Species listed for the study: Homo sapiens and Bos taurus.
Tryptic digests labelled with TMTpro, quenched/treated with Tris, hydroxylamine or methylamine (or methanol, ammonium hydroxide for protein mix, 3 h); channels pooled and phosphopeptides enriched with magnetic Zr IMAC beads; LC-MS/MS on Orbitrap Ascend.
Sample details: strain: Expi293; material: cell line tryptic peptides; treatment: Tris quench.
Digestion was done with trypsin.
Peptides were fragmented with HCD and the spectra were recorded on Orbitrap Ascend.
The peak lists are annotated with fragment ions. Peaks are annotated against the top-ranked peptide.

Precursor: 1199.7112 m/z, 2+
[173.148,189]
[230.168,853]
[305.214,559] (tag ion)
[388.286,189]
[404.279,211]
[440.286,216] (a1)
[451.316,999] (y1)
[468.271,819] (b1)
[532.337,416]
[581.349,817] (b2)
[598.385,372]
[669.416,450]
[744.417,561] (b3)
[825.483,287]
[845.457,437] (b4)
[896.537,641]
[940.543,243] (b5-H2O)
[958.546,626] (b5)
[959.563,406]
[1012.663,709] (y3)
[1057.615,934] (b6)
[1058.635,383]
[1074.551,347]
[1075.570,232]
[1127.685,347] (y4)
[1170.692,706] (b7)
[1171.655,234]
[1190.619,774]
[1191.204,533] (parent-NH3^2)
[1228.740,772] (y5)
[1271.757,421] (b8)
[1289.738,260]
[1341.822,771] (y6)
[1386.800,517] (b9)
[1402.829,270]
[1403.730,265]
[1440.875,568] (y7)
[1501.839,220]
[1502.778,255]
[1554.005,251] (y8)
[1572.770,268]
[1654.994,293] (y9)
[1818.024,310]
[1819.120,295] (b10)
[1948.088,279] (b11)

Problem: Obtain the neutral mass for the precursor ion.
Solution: The m/z less the proton mass (1.00728), all multiplied by 2, is 2397.408 Da.

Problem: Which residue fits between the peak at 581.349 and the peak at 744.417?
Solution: The match is tyrosine (Y): gap 163.068, residue mass 163.063.

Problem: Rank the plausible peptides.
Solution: [TMTpro]-YLYTLVITDK[TMTpro]EK[TMTpro]
Conf.: confident, 99%